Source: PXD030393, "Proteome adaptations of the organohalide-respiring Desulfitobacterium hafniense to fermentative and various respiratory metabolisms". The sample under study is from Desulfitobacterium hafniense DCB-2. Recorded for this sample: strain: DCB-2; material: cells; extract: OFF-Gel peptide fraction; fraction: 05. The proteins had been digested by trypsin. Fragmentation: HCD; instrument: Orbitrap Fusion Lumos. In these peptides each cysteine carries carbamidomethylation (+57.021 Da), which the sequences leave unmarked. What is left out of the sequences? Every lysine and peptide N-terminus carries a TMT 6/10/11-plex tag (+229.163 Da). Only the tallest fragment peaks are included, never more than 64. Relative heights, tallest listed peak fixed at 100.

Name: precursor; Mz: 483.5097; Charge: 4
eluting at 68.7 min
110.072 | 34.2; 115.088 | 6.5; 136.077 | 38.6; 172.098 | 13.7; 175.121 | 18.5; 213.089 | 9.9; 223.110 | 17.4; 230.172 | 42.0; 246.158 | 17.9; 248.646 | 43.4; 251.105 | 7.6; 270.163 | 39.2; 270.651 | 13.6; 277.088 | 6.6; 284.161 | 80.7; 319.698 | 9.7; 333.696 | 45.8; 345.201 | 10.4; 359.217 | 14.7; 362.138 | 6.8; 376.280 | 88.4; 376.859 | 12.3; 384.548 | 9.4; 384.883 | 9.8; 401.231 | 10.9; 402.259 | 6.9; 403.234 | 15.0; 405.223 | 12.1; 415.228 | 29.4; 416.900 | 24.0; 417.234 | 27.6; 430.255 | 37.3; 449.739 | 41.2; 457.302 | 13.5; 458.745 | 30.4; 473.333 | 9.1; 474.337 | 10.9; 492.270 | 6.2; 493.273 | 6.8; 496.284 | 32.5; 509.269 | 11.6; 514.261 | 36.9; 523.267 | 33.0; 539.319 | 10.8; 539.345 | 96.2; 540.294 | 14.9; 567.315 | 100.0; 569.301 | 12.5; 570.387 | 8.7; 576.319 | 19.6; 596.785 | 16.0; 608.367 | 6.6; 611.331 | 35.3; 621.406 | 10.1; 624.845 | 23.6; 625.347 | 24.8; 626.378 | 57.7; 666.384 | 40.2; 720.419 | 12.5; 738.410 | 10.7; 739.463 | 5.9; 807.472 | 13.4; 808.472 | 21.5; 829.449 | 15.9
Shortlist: {"EAHVYSEM[Oxidation]ISYK": "99%"}
Modifications: oxidation on M8
Matched intensity: 61%
Protein's organism: Desulfitobacterium hafniense
Measured neutral mass: 1930.010 Da
Residues whose order the peaks leave open: none
Interpreted peaks: imm H (110.07) | imm Y (136.08) | internal-YS-CO (223.11) | whole tag (230.17) | internal-YS (251.11) | internal-EM[Oxidation] (277.09) | b3²⁺ (284.16) | b4²⁺ (333.70) | b1 (359.22) | y1 (376.28) | a2 (402.26) | b5²⁺ (415.23) | b2 (430.26) | b6-H2O²⁺ (449.74) | b6²⁺ (458.75) | b7-H2O²⁺ (514.26) | b7²⁺ (523.27) | a3 (539.32) | y2 (539.35) | b3 (567.32) | b8²⁺ (596.79) | y3-H2O (608.37) | y3 (626.38) | b4 (666.38) | y4 (739.46) | b5 (829.45)